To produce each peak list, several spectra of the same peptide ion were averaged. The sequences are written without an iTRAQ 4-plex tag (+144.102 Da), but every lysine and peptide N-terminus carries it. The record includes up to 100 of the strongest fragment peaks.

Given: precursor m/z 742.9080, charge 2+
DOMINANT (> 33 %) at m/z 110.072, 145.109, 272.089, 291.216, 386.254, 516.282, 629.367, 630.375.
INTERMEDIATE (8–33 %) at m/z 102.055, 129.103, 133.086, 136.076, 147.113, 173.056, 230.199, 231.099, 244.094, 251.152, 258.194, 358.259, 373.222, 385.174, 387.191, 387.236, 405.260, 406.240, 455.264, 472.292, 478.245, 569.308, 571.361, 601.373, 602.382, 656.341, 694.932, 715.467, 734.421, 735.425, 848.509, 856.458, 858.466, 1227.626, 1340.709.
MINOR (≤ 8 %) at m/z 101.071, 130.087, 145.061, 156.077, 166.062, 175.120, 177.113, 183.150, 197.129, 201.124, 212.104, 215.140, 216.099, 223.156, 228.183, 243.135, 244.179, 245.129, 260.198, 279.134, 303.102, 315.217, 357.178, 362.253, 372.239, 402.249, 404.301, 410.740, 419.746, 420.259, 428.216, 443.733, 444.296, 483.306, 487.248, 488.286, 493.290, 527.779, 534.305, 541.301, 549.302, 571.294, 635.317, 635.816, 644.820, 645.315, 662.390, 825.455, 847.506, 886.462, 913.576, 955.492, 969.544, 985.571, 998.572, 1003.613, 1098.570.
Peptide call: LEELISSYDK (0.99)
Monoisotopic mass: 1483.8014 Da | Protein match: Falcipain-3 (FP3, Q8IIL0) | Position in protein: 96-105 | Protein's organism: Plasmodium falciparum | Order not shown by the fragments: I5-S6
Marked peaks: 291.22 (y1 +K) | 406.24 (y2 +D) | 569.31 (y3 +Y) | 656.34 (y4 +S) | 856.46 (y6 +IS) | 969.54 (y7 +L) | 1227.63 (y9 +EE) | 258.19 (b1 +L) | 387.24 (b2 +E) | 516.28 (b3 +E) | 629.37 (b4 +L) | 230.20 (a1) | 488.29 (a3) | 601.37 (a4) | 102.06 (imm(E)) | 136.08 (imm(Y)) | 145.11 (whole tag)

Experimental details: The biological source of the sample is Plasmodium falciparum. Precursors were fragmented using HCD.